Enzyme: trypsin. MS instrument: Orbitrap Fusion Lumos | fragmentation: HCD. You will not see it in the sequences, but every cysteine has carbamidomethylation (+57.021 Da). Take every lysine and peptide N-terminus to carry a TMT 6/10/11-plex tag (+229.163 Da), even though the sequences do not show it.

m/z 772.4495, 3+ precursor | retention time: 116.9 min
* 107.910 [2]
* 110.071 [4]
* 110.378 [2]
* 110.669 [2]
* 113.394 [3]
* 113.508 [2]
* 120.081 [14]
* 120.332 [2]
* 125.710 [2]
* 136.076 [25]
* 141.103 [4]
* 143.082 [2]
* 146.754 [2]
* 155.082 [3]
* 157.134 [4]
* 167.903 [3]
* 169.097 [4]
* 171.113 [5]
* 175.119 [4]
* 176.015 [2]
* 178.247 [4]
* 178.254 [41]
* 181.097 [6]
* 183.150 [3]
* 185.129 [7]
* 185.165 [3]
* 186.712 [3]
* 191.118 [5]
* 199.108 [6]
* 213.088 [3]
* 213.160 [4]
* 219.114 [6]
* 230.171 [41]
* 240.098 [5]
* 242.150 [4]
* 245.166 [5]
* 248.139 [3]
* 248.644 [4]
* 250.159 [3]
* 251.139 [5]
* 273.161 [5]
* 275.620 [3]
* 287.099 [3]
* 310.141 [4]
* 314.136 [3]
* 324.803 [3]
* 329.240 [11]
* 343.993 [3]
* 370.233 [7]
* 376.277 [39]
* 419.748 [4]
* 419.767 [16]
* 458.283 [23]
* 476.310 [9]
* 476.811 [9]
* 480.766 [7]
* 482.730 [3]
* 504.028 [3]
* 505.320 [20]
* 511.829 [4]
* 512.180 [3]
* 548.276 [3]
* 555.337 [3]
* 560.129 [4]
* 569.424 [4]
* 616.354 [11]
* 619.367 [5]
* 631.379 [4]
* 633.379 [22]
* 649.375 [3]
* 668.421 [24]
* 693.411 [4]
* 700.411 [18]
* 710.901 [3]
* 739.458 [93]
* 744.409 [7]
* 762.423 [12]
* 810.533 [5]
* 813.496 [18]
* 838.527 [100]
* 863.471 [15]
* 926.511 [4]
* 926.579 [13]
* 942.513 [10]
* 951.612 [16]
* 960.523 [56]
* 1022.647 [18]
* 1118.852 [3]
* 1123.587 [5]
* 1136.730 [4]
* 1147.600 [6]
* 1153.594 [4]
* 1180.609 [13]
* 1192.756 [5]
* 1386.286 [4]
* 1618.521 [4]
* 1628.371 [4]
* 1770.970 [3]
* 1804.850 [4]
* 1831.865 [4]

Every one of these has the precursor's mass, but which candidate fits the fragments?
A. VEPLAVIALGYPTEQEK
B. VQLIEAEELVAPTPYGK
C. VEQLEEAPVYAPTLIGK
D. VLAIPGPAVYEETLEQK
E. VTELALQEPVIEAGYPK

A.

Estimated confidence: very strong, 99%
Annotation: {"b6": 838.53, "b5": 739.46, "y6": 960.52, "cleaved tag": 230.17, "y1": 376.28, "Y immonium": 136.08, "b4": 668.42, "b2": 458.28, "y3": 633.38, "y2": 505.32, "b8": 1022.65, "b7": 951.61, "y5": 863.47, "y8": 1180.61, "y4": 762.42, "y3-17": 616.35, "b1": 329.24, "y6-18": 942.51, "LA internal": 185.13, "y4-18": 744.41, "y6^2+": 480.77, "PT-18 internal": 181.10, "PT internal": 199.11, "a6": 810.53, "AV internal": 171.11, "y7": 1123.59, "b10": 1192.76, "ALG internal": 242.15, "LA-28 internal": 157.13, "VI internal": 213.16, "b3": 555.34, "VI-28 internal": 185.17}